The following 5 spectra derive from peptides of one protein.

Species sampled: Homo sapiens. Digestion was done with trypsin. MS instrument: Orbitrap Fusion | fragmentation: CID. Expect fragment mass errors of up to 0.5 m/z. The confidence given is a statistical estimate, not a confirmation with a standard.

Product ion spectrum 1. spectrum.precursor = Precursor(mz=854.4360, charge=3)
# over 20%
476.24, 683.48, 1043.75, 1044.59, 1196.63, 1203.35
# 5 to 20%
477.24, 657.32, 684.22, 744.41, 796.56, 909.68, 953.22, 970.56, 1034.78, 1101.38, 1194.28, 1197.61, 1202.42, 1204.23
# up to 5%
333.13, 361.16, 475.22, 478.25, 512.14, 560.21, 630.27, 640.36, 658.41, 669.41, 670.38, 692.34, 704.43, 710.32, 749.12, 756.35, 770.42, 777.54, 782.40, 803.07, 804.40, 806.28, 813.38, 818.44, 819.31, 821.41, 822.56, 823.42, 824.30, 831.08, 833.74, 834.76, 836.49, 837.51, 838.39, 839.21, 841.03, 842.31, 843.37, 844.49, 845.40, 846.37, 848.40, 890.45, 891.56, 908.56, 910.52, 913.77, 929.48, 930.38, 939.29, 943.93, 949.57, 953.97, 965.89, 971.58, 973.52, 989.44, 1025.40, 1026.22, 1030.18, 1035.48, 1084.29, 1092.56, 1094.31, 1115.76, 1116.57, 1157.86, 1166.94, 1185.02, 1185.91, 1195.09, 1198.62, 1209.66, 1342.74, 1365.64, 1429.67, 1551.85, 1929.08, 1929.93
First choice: (+229.16)-MDPMC(+57.02)SGK(+229.16)PELLSPGQAER (confidence 0.99)
Labelled peaks: 333.13 = a1; 361.16 = b1; 476.24 = b2; 477.24 = b2 M+1; 657.32 = y6; 658.41 = y6 M+1; 683.48 = b8^2; 744.41 = y7; 777.54 = y12^2; 796.56 = b10^2; 846.37 = b5-18; 909.68 = b12^2; 929.48 = y15^2; 953.22 = b13^2; 970.56 = y9; 971.58 = y9 M+1; 1043.75 = y17^2; 1094.31 = b16^2; 1194.28 = b18^2; 1196.63 = y11; 1197.61 = y11 M+1

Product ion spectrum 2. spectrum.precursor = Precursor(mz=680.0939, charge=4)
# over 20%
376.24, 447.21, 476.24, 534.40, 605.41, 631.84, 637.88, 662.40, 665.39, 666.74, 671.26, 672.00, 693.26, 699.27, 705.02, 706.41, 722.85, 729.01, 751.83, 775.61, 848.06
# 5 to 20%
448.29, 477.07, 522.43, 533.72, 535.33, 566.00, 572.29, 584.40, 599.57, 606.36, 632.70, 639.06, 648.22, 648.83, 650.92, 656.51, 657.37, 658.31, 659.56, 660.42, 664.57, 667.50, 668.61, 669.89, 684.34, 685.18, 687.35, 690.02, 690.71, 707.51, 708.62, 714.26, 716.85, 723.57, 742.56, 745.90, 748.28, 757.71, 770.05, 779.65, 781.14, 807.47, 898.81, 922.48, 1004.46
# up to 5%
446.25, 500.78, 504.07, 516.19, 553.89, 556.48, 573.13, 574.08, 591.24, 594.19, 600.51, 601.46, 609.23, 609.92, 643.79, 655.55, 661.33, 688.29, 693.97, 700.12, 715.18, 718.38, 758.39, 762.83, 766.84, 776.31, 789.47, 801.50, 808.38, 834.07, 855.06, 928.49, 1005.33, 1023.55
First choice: (+229.16)-MDPASSGEGRPVSGHTDTTASAK(+229.16) (confidence 0.99)
Labelled peaks: 376.24 = y1; 447.21 = y2; 448.29 = y2 M+1; 476.24 = b2; 477.07 = b2 M+1; 534.40 = y3; 535.33 = y3 M+1; 605.41 = y4; 606.36 = y4 M+1; 637.88 = b17^3; 648.83 = b11-18^2; 658.31 = b11^2; 706.41 = y5; 729.01 = b20^3; 789.47 = y6-18; 807.47 = y6; 808.38 = y6 M+1; 848.06 = b15^2; 922.48 = y7; 1004.46 = b8; 1005.33 = b8 M+1; 1023.55 = y8

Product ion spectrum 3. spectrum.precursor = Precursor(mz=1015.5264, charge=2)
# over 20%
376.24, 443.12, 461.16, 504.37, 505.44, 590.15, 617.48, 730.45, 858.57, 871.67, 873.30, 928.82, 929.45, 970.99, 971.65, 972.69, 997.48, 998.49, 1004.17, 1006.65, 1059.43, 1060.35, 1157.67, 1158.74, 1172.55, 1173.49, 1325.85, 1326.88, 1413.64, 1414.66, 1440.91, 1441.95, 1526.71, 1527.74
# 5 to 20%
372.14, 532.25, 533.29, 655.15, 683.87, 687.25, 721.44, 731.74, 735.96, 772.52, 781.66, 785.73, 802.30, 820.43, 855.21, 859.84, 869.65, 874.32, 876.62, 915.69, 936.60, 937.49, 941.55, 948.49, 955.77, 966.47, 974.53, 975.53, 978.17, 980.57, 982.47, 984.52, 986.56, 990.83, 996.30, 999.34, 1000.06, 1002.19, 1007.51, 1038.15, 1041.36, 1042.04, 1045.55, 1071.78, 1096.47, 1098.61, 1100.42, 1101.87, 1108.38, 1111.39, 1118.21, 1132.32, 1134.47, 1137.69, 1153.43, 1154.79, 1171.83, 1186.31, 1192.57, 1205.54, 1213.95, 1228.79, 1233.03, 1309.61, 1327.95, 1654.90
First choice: (+42.01)-MDTAEDPAWLQLLQK(+229.16) (confidence 0.99)
Labelled peaks: 372.14 = b3-18; 376.24 = y1; 443.12 = b4-18; 461.16 = b4; 504.37 = y2; 505.44 = y2 M+1; 590.15 = b5; 617.48 = y3; 687.25 = b6-18; 730.45 = y4; 802.30 = b7; 858.57 = y5; 871.67 = y13^2; 873.30 = b8; 874.32 = b8 M+1; 971.65 = y6; 972.69 = y6 M+1; 1006.65 = parent-18^2; 1041.36 = b9-18; 1059.43 = b9; 1060.35 = b9 M+1; 1157.67 = y7; 1158.74 = y7 M+1; 1172.55 = b10; 1173.49 = b10 M+1; 1228.79 = y8; 1325.85 = y9; 1413.64 = b12; 1414.66 = b12 M+1; 1440.91 = y10; 1441.95 = y10 M+1; 1526.71 = b13; 1527.74 = b13 M+1; 1654.90 = b14

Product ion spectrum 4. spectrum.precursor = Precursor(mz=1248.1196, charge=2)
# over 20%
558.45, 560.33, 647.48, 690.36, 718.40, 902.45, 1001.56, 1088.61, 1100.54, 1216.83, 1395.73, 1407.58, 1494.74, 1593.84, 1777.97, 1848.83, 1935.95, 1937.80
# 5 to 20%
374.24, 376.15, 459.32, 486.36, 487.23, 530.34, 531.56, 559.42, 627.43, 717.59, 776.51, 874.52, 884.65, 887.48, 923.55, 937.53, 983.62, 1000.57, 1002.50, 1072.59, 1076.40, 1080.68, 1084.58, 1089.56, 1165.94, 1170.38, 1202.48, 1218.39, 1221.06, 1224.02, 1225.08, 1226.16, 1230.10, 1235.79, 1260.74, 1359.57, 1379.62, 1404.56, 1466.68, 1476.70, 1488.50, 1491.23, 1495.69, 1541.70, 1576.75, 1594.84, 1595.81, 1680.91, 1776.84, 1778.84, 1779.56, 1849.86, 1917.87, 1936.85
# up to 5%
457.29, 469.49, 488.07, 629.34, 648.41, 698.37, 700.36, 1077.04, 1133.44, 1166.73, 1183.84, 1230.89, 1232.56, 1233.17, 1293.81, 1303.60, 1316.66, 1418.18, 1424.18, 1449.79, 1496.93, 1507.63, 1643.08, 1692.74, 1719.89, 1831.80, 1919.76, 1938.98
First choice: (+229.16)-GSLAC(+57.02)PSPTC(+57.02)FSPQESPSK(+229.16) (confidence 0.99)
Labelled peaks: 374.24 = b2; 459.32 = a3; 487.23 = b3; 488.07 = b3 M+1; 530.34 = a4; 558.45 = b4; 559.42 = b4 M+1; 560.33 = y3; 629.34 = y4-18; 647.48 = y4; 648.41 = y4 M+1; 690.36 = a5; 698.37 = y10^2; 700.36 = b5-18; 718.40 = b5; 776.51 = y5; 874.52 = a7; 887.48 = y6-17; 902.45 = b7; 983.62 = y7-18; 1001.56 = y7; 1002.50 = y7 M+1; 1072.59 = a9; 1088.61 = y8; 1089.56 = y8 M+1; 1100.54 = b9; 1235.79 = y9; 1260.74 = b10; 1379.62 = a11; 1395.73 = y10; 1407.58 = b11; 1466.68 = a12; 1476.70 = b12-18; 1494.74 = b12; 1495.69 = b12 M+1; 1576.75 = y12-17; 1593.84 = y12; 1594.84 = y12 M+1; 1680.91 = y13; 1719.89 = b14; 1777.97 = y14; 1778.84 = y14 M+1; 1831.80 = b15-17; 1848.83 = b15; 1849.86 = b15 M+1; 1917.87 = b16-18; 1935.95 = b16; 1936.85 = b16 M+1; 1937.80 = y15; 1938.98 = y15 M+1

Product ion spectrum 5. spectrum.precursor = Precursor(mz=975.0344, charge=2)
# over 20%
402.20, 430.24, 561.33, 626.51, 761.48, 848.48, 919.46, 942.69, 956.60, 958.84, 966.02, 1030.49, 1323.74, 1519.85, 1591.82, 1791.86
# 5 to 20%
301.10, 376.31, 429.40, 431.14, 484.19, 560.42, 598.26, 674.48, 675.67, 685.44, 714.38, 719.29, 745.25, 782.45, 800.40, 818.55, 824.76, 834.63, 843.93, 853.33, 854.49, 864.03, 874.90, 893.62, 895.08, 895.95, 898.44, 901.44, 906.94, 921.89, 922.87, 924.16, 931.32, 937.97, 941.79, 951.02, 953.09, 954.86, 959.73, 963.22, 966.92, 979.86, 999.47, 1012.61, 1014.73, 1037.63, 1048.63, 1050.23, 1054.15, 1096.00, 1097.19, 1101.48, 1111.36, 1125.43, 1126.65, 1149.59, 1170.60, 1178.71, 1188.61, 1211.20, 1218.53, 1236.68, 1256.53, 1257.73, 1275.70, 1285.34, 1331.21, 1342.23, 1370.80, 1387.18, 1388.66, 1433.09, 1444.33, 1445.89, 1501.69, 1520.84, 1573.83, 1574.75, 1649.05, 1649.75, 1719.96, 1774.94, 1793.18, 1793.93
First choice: (+229.16)-AEPVSSTEASSLGQK(+229.16) (confidence 0.99)
Labelled peaks: 301.10 = b1; 376.31 = y1; 402.20 = a2; 430.24 = b2; 431.14 = b2 M+1; 561.33 = y3; 674.48 = y4; 675.67 = y4 M+1; 685.44 = a5; 761.48 = y5; 782.45 = b6-18; 800.40 = b6; 848.48 = y6; 901.44 = b7; 919.46 = y7; 966.02 = parent-18^2; 1012.61 = b8-18; 1030.49 = b8; 1048.63 = y8; 1101.48 = b9; 1149.59 = y9; 1170.60 = b10-18; 1188.61 = b10; 1236.68 = y10; 1275.70 = b11; 1323.74 = y11; 1388.66 = b12; 1501.69 = y13-18; 1519.85 = y13; 1520.84 = y13 M+1; 1573.83 = b14; 1574.75 = b14 M+1

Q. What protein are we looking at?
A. G protein-regulated inducer of neurite outgrowth 1 (GPRIN1, Q7Z2K8).

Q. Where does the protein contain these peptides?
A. MDTAEDPAWLQLLQK (1-15), GSLACPSPTCFSPQESPSK (89-107), MDPASSGEGRPVSGHTDTTASAK (377-399), MDPMCSGKPELLSPGQAER (424-442), AEPVSSTEASSLGQK (752-766).

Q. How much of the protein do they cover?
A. A total of 91 of 1008 residues (9%).